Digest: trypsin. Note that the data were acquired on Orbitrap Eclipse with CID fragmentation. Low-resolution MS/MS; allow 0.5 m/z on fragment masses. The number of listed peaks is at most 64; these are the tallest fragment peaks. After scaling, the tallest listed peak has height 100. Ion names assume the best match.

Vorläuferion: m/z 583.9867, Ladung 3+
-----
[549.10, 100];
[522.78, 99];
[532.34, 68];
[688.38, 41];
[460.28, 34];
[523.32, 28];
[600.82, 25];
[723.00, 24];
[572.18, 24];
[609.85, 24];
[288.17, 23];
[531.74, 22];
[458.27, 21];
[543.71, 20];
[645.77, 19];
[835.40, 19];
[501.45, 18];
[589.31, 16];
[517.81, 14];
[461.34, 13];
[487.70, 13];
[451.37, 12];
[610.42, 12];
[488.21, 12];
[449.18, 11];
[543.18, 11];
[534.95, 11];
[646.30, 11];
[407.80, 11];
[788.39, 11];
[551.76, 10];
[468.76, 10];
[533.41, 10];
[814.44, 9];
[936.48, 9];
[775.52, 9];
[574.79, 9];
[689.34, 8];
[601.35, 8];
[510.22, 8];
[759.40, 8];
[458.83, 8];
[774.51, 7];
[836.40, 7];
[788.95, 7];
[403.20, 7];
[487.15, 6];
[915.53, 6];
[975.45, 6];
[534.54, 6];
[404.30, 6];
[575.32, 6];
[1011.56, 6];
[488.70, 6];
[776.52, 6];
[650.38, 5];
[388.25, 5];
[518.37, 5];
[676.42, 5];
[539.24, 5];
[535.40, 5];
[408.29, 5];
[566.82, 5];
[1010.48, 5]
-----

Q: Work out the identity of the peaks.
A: 522.78 [b9-H2O++], 532.34 [b3], 688.38 [y6], 460.28 [y4], 723.00 [b13-H2O++], 609.85 [y12++], 288.17 [y2], 531.74 [b9++], 458.27 [b8++], 645.77 [b11++], 835.40 [y7], 589.31 [y5], 461.34 [y4 iso1], 407.80 [b7++], 788.39 [b14++], 468.76 [y8++], 533.41 [b3 iso1], 814.44 [b7], 936.48 [y8], 689.34 [y6 iso1], 836.40 [y7 iso1], 403.20 [y3], 915.53 [b8], 650.38 [y13-H2O++]

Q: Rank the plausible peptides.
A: {"(+304.21)-AGVPGGATFVEGDIR": 0.99}

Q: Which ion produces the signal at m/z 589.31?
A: m/z 589.31: y5, the last 5 residues (EGDIR), charge 1+.